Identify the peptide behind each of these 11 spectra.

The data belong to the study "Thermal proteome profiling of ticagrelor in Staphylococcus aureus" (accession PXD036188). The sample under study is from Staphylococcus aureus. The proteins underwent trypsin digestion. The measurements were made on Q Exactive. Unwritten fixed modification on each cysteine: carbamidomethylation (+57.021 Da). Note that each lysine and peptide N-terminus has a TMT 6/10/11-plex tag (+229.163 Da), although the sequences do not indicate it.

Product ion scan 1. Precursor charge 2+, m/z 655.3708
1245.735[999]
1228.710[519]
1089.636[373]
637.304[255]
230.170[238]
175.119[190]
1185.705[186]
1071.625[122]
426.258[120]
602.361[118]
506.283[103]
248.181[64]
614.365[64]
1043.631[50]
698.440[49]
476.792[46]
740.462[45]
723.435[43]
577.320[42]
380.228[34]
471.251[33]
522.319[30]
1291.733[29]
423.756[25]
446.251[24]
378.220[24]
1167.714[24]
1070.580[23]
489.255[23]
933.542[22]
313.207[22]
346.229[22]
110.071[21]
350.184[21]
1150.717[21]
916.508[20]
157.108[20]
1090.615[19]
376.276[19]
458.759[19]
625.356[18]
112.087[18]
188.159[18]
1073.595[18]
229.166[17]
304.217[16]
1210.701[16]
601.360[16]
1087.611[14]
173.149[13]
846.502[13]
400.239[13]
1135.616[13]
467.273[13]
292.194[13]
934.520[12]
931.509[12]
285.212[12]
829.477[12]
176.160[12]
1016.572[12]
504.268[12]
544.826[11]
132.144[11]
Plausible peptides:
- M(+15.99)SALRPPHR - 90%
Precursor mass error: -1.3 ppm; Share of listed intensity explained: 21%; Organism: Staphylococcus aureus
Peaks accounted for: {"110.071": "H immonium", "112.087": "R-NH3 immonium", "157.108": "y1-H2O", "175.119": "y1", "230.170": "whole tag", "400.239": "b2-CH4SO", "423.756": "y7 2+", "458.759": "y8-NH3 2+", "467.273": "y8 2+", "489.255": "y4-NH3", "506.283": "y4", "740.462": "b5-CH4SO", "829.477": "y7-NH3", "846.502": "y7", "916.508": "y8-NH3", "933.542": "y8", "1071.625": "b8-CH4SO", "1135.616": "b8"}

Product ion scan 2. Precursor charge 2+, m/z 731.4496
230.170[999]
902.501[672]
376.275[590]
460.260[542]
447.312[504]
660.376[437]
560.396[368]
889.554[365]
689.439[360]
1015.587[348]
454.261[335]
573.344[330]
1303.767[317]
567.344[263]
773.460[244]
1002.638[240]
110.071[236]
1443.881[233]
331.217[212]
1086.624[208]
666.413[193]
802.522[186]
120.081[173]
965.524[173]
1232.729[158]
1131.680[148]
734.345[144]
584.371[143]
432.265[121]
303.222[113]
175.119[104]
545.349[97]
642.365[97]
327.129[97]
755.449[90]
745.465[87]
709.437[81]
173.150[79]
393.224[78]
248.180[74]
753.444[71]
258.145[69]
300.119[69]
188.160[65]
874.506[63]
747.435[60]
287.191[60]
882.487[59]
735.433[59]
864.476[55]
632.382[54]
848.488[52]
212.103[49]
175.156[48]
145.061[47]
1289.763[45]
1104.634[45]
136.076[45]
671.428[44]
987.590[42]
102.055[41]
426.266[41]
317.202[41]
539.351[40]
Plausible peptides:
- TELSIELAK - 99%
Precursor mass error: -0.6 ppm; Share of listed intensity explained: 66%; Organism: Staphylococcus aureus
Peaks accounted for: {"102.055": "E immonium", "230.170": "whole tag", "303.222": "a1", "331.217": "b1", "376.275": "y1", "432.265": "a2", "447.312": "y2", "460.260": "b2", "545.349": "a3", "560.396": "y3", "573.344": "b3", "632.382": "a4", "642.365": "b4-H2O", "660.376": "b4", "671.428": "y4-H2O", "689.439": "y4", "745.465": "a5", "755.449": "b5-H2O", "773.460": "b5", "802.522": "y5", "874.506": "a6", "889.554": "y6", "902.501": "b6", "987.590": "a7", "1002.638": "y7", "1015.587": "b7", "1086.624": "b8", "1131.680": "y8"}

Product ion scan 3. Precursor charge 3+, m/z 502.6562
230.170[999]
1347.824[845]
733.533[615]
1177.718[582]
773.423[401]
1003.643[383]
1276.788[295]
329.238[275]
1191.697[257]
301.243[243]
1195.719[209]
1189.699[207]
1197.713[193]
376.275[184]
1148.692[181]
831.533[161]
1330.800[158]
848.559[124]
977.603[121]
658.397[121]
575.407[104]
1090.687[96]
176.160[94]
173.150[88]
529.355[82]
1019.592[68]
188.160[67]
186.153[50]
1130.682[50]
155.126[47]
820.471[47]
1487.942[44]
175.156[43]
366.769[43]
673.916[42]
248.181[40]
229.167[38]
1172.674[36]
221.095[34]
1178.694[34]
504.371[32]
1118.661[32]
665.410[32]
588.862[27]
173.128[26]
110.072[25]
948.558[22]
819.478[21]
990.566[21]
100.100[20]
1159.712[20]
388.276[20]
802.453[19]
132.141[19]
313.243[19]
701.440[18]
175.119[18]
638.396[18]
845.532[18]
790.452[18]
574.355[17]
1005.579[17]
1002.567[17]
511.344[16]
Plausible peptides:
- VSIEDKK - 99%
Precursor mass error: +2.3 ppm; Share of listed intensity explained: 50%; Organism: Staphylococcus aureus
Peaks accounted for: {"230.170": "whole tag", "301.243": "a1", "329.238": "b1", "376.275": "y1", "388.276": "a2", "511.344": "b3-H2O", "529.355": "b3", "658.397": "b4", "733.533": "y2", "773.423": "b5", "831.533": "y3-NH3", "848.559": "y3", "977.603": "y4", "1090.687": "y5", "1130.682": "b6", "1159.712": "y6-H2O", "1177.718": "y6"}

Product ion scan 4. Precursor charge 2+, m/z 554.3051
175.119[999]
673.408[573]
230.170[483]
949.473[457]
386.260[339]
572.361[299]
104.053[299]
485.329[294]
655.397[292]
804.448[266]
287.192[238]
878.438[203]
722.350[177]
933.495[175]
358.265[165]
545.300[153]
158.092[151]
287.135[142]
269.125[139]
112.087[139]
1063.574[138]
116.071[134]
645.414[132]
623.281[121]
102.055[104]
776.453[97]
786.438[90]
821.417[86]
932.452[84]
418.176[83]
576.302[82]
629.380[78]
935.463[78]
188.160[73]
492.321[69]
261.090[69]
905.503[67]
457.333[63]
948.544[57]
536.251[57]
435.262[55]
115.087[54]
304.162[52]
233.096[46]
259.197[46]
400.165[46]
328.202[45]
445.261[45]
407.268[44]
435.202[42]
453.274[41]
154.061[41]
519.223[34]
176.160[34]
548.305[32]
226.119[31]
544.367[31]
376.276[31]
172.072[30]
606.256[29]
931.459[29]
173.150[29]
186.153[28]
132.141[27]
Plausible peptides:
- GVVSTMER - 99%
Precursor mass error: -0.0 ppm; Share of listed intensity explained: 74%; Organism: Staphylococcus aureus
Peaks accounted for: {"102.055": "E immonium", "104.053": "M immonium", "112.087": "R-NH3 immonium", "158.092": "y1-NH3", "175.119": "y1", "230.170": "whole tag", "233.096": "internal-TM", "259.197": "a1", "261.090": "internal-ME", "287.135": "y2-NH3", "287.192": "b1", "304.162": "y2", "358.265": "a2", "386.260": "b2", "418.176": "y3-NH3", "435.202": "y3", "457.333": "a3", "485.329": "b3", "519.223": "y4-NH3", "536.251": "y4", "544.367": "a4", "545.300": "precursor-H2O 2+", "572.361": "b4", "606.256": "y5-NH3", "623.281": "y5", "645.414": "a5", "655.397": "b5-H2O", "673.408": "b5", "722.350": "y6", "776.453": "a6", "786.438": "b6-H2O", "804.448": "b6", "821.417": "y7", "905.503": "a7", "933.495": "b7"}

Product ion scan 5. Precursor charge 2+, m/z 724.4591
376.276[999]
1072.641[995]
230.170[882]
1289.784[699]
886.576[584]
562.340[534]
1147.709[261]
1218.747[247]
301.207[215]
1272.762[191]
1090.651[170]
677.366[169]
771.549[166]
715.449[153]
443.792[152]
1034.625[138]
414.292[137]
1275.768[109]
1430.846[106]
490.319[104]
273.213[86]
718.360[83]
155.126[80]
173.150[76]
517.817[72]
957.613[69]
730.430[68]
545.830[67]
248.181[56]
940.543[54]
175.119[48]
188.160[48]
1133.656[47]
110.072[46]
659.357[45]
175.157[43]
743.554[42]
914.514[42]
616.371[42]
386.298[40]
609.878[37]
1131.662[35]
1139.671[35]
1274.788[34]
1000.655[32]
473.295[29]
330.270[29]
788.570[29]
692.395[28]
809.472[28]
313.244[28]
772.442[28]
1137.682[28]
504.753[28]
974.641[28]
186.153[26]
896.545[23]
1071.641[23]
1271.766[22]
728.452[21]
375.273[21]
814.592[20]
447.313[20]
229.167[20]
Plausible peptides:
- AIKDADK - 99%
Precursor mass error: +1.5 ppm; Share of listed intensity explained: 65%
Peaks accounted for: {"230.170": "whole tag", "273.213": "a1", "301.207": "b1", "376.276": "y1", "386.298": "a2", "414.292": "b2", "443.792": "b4 2+", "473.295": "y2-H2O", "517.817": "y5 2+", "562.340": "y3", "659.357": "y4-H2O", "677.366": "y4", "715.449": "precursor-H2O 2+", "743.554": "a3", "771.549": "b3", "886.576": "b4", "957.613": "b5", "1034.625": "y5", "1072.641": "b6", "1147.709": "y6"}

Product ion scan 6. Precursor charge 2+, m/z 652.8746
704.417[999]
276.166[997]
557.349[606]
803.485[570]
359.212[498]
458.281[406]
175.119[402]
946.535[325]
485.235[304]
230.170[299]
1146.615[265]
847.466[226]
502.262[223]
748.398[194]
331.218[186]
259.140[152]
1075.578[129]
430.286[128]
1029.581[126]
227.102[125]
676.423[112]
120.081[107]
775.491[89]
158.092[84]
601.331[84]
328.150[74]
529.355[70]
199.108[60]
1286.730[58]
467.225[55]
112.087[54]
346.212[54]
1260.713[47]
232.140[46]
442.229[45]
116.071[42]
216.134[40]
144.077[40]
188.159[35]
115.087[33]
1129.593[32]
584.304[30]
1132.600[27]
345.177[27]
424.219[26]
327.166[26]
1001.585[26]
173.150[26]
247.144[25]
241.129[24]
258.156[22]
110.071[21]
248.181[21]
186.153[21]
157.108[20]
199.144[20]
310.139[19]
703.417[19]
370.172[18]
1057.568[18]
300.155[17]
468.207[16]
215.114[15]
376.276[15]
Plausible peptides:
- EVVFVPETR - 99%
Precursor mass error: +0.6 ppm; Share of listed intensity explained: 87%
Peaks accounted for: {"112.087": "R-NH3 immonium", "120.081": "F immonium", "157.108": "y1-H2O", "158.092": "y1-NH3", "175.119": "y1", "199.108": "internal-PE-CO", "199.144": "internal-VV", "227.102": "internal-PE", "230.170": "whole tag", "247.144": "internal-VF", "258.156": "y2-H2O", "259.140": "y2-NH3", "276.166": "y2", "310.139": "internal-PET-H2O", "328.150": "internal-PET", "331.218": "a1", "346.212": "internal-VVF", "359.212": "b1", "430.286": "a2", "458.281": "b2", "485.235": "y4-NH3", "502.262": "y4", "529.355": "a3", "557.349": "b3", "584.304": "y5-NH3", "601.331": "y5", "676.423": "a4", "704.417": "b4", "748.398": "y6", "775.491": "a5", "803.485": "b5", "847.466": "y7", "946.535": "y8", "1001.585": "a7", "1029.581": "b7"}

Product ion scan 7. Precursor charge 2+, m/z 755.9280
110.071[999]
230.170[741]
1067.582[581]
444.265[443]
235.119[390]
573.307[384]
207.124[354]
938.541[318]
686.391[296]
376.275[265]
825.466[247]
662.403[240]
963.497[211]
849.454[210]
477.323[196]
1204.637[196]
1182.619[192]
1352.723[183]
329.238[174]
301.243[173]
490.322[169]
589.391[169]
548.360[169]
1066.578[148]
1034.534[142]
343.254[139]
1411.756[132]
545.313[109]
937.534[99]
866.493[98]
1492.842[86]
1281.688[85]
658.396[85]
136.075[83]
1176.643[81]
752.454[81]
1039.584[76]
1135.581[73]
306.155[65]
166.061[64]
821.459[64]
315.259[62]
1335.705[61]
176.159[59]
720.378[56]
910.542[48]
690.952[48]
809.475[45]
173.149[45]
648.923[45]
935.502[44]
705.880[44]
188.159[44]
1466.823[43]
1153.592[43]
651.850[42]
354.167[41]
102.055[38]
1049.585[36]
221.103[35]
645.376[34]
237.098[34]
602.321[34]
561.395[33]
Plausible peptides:
- VDELYNATK - 99%
Precursor mass error: -2.0 ppm; Share of listed intensity explained: 55%; Organism: Staphylococcus aureus
Peaks accounted for: {"102.055": "E immonium", "136.075": "Y immonium", "230.170": "whole tag", "301.243": "a1", "329.238": "b1", "376.275": "y1", "444.265": "b2", "477.323": "y2", "545.313": "a3", "548.360": "y3", "573.307": "b3", "645.376": "y4-NH3", "658.396": "a4", "662.403": "y4", "686.391": "b4", "821.459": "a5", "825.466": "y5", "849.454": "b5", "935.502": "a6", "938.541": "y6", "963.497": "b6", "1034.534": "b7", "1049.585": "y7-H2O", "1067.582": "y7", "1135.581": "b8", "1182.619": "y8"}

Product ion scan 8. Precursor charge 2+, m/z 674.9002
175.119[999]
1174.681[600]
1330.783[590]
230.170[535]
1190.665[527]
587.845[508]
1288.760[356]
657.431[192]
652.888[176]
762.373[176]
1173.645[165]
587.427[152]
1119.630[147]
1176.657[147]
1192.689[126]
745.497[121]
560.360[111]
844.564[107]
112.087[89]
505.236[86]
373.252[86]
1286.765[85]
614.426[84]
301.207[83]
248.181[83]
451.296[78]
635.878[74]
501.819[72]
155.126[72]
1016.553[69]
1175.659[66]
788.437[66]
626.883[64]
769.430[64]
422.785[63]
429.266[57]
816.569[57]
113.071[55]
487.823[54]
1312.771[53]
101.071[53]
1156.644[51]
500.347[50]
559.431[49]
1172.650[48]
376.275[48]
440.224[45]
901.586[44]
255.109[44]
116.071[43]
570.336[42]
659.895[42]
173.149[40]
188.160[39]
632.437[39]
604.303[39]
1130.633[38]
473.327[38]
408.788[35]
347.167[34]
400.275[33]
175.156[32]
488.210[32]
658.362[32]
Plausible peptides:
- KSAVGTGDR - 99%
Precursor mass error: -1.3 ppm; Share of listed intensity explained: 49%; Organism: Staphylococcus aureus
Peaks accounted for: {"112.087": "R-NH3 immonium", "175.119": "y1", "230.170": "whole tag", "347.167": "y3", "422.785": "b4 2+", "451.296": "b5 2+", "488.210": "y5-NH3", "501.819": "b6 2+", "505.236": "y5", "559.431": "a1", "587.427": "b1", "587.845": "b8 2+", "604.303": "y6", "657.431": "b2-NH3", "745.497": "b3", "762.373": "y8", "816.569": "a4", "844.564": "b4", "901.586": "b5", "1174.681": "b8"}

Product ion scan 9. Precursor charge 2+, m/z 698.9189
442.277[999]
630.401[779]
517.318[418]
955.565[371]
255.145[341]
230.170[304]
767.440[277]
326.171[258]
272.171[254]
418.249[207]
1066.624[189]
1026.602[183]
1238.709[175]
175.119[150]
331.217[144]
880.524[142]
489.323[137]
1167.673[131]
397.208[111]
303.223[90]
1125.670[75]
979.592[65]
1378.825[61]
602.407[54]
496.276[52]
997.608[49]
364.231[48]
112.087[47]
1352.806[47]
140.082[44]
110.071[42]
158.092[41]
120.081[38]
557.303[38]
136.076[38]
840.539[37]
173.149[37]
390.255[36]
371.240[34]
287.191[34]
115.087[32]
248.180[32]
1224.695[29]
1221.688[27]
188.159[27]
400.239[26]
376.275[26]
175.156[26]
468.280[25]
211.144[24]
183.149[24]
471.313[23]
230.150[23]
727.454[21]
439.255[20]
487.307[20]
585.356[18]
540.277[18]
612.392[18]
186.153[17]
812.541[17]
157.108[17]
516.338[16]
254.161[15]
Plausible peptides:
- TSVLPLDAVPR - 99%
Precursor mass error: -4.0 ppm; Share of listed intensity explained: 85%
Peaks accounted for: {"112.087": "R-NH3 immonium", "157.108": "y1-H2O", "158.092": "y1-NH3", "175.119": "y1", "183.149": "internal-LP-CO", "211.144": "internal-LP", "230.170": "whole tag", "254.161": "y2-H2O", "255.145": "y2-NH3", "272.171": "y2", "303.223": "a1", "326.171": "internal-PLD", "331.217": "b1", "371.240": "y3", "390.255": "a2", "397.208": "internal-PLDA", "400.239": "b2-H2O", "418.249": "b2", "439.255": "internal-LPLD", "442.277": "y4", "489.323": "a3", "496.276": "internal-PLDAV", "517.318": "b3", "540.277": "y5-NH3", "557.303": "y5", "602.407": "a4", "612.392": "b4-H2O", "630.401": "b4", "727.454": "b5", "767.440": "y7", "812.541": "a6", "840.539": "b6", "880.524": "y8", "955.565": "b7", "979.592": "y9", "1026.602": "b8", "1066.624": "y10", "1125.670": "b9"}

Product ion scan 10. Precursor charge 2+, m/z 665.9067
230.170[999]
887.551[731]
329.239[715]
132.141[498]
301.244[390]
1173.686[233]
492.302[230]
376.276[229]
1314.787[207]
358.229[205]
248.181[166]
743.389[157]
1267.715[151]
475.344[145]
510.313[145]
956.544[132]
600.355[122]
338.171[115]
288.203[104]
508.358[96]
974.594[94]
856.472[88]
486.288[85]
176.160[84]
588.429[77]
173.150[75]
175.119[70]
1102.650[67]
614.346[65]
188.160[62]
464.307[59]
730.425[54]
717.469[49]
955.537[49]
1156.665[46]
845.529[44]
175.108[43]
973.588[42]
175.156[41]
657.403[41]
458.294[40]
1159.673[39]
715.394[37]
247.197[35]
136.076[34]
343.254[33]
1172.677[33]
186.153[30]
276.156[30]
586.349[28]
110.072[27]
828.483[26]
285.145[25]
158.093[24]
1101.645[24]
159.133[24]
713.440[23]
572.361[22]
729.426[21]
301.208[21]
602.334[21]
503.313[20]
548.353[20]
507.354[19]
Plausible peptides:
- QQQEIVK - 99%
Precursor mass error: -2.5 ppm; Share of listed intensity explained: 31%; Organism: Staphylococcus aureus
Peaks accounted for: {"230.170": "whole tag", "358.229": "b1", "376.276": "y1", "458.294": "a2", "475.344": "y2", "486.288": "b2", "586.349": "a3", "588.429": "y3", "614.346": "b3", "715.394": "a4", "717.469": "y4", "743.389": "b4", "828.483": "a5", "845.529": "y5", "856.472": "b5", "955.537": "b6", "973.588": "y6"}

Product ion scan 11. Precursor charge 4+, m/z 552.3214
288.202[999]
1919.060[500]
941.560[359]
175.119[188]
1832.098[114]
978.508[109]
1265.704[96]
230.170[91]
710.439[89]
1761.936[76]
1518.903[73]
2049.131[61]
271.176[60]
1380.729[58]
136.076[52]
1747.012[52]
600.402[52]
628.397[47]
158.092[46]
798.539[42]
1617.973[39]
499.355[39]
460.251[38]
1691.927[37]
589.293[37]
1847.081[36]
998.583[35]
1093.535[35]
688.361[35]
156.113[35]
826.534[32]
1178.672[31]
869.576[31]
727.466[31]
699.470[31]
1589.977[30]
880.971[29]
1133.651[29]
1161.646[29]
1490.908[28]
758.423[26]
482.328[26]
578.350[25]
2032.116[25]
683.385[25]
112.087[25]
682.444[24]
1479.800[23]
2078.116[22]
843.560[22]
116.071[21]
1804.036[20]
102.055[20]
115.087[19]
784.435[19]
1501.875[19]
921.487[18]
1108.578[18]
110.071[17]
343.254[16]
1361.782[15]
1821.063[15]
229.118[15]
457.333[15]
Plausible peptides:
- IREVVDGYKVEGDLR - 99%
Precursor mass error: +1.9 ppm; Share of listed intensity explained: 80%; Organism: Staphylococcus aureus
Peaks accounted for: {"102.055": "E immonium", "112.087": "R-NH3 immonium", "136.076": "Y immonium", "158.092": "y1-NH3", "175.119": "y1", "229.118": "internal-EV", "230.170": "whole tag", "271.176": "y2-NH3", "288.202": "y2", "343.254": "b1", "457.333": "internal-KV", "460.251": "y4", "482.328": "b2-NH3", "499.355": "b2", "578.350": "internal-GYK", "589.293": "y5", "600.402": "a3", "628.397": "b3", "688.361": "y6", "699.470": "a4", "710.439": "b4-NH3", "727.466": "b4", "798.539": "a5", "826.534": "b5", "941.560": "b6", "998.583": "b7", "1133.651": "a8", "1161.646": "b8", "1265.704": "y9", "1380.729": "y10", "1479.800": "y11", "1490.908": "a9", "1501.875": "b9-NH3", "1518.903": "b9", "1589.977": "a10", "1617.973": "b10", "1747.012": "b11", "1804.036": "b12", "1919.060": "b13"}